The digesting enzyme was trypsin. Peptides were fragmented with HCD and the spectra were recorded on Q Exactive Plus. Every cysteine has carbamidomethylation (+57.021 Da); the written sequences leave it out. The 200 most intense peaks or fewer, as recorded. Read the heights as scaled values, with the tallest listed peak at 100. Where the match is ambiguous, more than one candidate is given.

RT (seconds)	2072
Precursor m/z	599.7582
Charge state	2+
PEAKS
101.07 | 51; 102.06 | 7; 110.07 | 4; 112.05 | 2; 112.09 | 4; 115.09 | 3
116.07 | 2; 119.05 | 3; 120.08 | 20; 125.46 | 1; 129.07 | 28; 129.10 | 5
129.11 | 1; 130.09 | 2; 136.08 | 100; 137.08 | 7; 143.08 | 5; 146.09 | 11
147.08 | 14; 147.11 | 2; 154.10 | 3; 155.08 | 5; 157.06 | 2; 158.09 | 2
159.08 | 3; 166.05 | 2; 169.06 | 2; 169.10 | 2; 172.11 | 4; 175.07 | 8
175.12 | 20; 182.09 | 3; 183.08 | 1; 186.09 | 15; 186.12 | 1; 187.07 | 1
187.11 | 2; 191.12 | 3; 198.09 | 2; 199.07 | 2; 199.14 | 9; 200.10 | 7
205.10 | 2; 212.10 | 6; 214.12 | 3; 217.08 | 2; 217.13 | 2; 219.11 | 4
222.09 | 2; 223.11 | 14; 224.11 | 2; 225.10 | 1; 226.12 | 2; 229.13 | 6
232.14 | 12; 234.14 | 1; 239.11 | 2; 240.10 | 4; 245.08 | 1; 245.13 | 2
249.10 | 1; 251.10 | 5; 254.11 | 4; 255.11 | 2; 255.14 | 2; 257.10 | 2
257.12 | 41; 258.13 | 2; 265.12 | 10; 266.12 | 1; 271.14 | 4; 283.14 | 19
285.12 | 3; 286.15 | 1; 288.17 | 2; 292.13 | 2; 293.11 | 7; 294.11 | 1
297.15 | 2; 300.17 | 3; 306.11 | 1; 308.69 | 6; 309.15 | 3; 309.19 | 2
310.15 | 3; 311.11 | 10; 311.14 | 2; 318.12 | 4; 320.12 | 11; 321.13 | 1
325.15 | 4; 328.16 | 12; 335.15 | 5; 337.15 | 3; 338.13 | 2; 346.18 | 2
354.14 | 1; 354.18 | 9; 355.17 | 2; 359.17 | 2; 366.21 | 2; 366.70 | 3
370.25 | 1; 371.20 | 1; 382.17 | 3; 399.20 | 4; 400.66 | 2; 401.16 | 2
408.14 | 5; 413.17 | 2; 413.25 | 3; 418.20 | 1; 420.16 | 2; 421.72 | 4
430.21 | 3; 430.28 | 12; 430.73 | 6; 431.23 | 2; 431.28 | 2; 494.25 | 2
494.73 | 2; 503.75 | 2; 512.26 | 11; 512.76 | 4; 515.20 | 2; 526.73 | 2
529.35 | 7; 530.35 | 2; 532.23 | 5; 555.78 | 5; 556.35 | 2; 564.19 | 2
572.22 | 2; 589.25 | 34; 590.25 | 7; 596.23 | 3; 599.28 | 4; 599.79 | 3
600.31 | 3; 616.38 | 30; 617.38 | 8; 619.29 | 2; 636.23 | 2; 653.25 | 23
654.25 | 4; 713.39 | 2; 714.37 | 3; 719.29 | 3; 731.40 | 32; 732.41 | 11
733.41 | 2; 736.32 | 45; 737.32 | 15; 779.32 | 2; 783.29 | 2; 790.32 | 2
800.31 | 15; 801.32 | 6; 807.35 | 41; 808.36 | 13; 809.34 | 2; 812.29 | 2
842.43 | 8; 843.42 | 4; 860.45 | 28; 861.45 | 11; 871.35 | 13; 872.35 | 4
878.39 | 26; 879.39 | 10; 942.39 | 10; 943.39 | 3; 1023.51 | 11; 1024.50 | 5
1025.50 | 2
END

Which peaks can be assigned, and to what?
[(101.07, "a2"), (736.32, "y6-CH4SO"), (807.35, "y7-CH4SO"), (257.12, "b3"), (589.25, "y5-CH4SO"), (129.07, "b2"), (878.39, "y8-CH4SO"), (653.25, "y5"), (175.12, "y1"), (120.08, "Imm-F"), (800.31, "y6"), (737.32, "y6-CH4SO 13C"), (808.36, "y7-CH4SO 13C"), (871.35, "y7"), (328.16, "b4"), (942.39, "y8"), (879.39, "y8-CH4SO 13C"), (801.32, "y6 13C"), (229.13, "a3"), (335.15, "y2"), (532.23, "y4-CH4SO"), (872.35, "y7 13C"), (399.20, "b5"), (240.10, "b3-NH3"), (654.25, "y5 13C"), (318.12, "y2-NH3"), (271.14, "int. QAA"), (112.09, "Imm-R-NH3"), (596.23, "y4"), (310.15, "b4-H2O"), (943.39, "y8 13C"), (300.17, "a4"), (382.17, "b5-NH3"), (158.09, "y1-NH3"), (636.23, "y5-NH3"), (783.29, "y6-NH3"), (258.13, "b3 13C"), (400.66, "y6++"), (239.11, "b3-H2O"), (371.20, "a5")]

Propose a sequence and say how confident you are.
AGQAAFGNM(ox)CR
Certainty: confident, 99%
Close rivals: nothing close